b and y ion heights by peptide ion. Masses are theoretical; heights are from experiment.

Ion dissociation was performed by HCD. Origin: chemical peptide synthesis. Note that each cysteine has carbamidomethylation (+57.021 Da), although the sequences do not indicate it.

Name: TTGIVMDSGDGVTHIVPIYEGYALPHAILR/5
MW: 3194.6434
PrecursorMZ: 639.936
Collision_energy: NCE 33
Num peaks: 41
175.119 5 y(1)
203.103 12 b(2)
260.124 2 b(3)
288.203 3 y(2)
305.195 9 y(5)^2
351.878 1 y(9)^3
353.722 30 y(6)^2
373.208 2 b(4)
401.287 3 y(3)
410.264 6 y(7)^2
445.782 5 y(8)^2
468.254 1 y(12)^3
472.277 1 b(5)
472.324 10 y(4)
527.314 3 y(9)^2
538.300 4 y(14)^3
555.825 14 y(10)^2
609.383 8 y(5)
620.346 7 y(11)^2
701.878 10 y(12)^2
706.436 100 y(6)
718.344 1 b(7)
758.420 1 y(13)^2
792.390 1 b(16)^2
806.946 18 y(14)^2
819.520 14 y(7)
856.480 2 y(15)^2
890.557 17 y(8)
932.462 1 b(27)^3
979.516 1 y(27)^3
1034.446 1 b(11)
1043.512 1 b(20)^2
1053.620 4 y(9)
1110.642 12 y(10)
1133.514 1 b(12)
1239.661 5 y(23)^2
1239.684 5 y(11)
1362.671 1 b(26)^2
1402.748 7 y(12)
1515.832 1 y(13)
1612.885 1 y(14)

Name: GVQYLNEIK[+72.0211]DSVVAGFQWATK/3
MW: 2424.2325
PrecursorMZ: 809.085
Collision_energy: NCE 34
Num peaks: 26
147.113 8 y(1)
157.097 11 b(2)
248.160 10 y(2)
285.156 32 b(3)
319.198 14 y(3)
448.219 12 b(4)
505.277 25 y(4)
561.303 13 b(5)
597.319 3 y(11)^2
633.336 9 y(5)
660.328 2 b(11)^2
675.346 4 b(6)
780.404 100 y(6)
804.389 11 b(7)
837.425 68 y(7)
908.462 58 y(8)
917.473 11 b(8)
989.518 4 y(17)^2
1007.531 49 y(9)
1089.547 3 b(19)^2
1106.599 4 y(10)
1117.589 4 b(9)
1193.631 4 y(11)
1308.658 6 y(12)
1319.648 5 b(11)
1508.774 5 y(13)

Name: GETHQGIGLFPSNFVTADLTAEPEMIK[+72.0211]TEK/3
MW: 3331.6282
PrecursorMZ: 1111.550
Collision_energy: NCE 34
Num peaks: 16
147.113 35 y(1)
288.119 10 b(3)
553.237 10 b(5)
577.319 36 y(4)
690.403 12 y(5)
723.342 12 b(7)
743.360 13 b(14)^2
780.363 12 b(8)
821.444 14 y(6)
893.448 39 b(9)
1040.516 66 b(10)
1047.539 100 y(8)
1176.582 25 y(9)
1247.619 18 y(10)
1348.667 29 y(11)
1593.769 12 b(29)^2

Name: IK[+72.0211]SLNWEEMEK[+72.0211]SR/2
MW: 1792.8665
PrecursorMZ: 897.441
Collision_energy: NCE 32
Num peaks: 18
175.119 72 y(1)
262.151 8 y(2)
314.207 98 b(2)
401.239 56 b(3)
426.200 16 y(6)^2
462.267 22 y(3)
583.761 5 y(8)^2
591.310 14 y(4)
697.324 12 y(10)^2
722.350 44 y(5)
840.898 4 y(12)^2
851.393 29 y(6)
980.435 35 y(7)
1166.515 32 y(8)
1203.571 2 b(9)
1280.558 42 y(9)
1393.642 8 y(10)
1480.674 100 y(11)

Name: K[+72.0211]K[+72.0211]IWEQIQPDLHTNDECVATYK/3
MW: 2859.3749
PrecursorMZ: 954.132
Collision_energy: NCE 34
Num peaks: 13
147.113 18 y(1)
201.123 6 b(2)^2
310.176 25 y(2)
401.239 100 b(2)
411.224 21 y(3)
482.261 15 y(4)
514.324 58 b(3)
581.329 4 y(5)
700.403 8 b(4)
725.835 3 y(12)^2
829.445 8 b(5)
881.462 5 b(13)^2
957.504 11 b(6)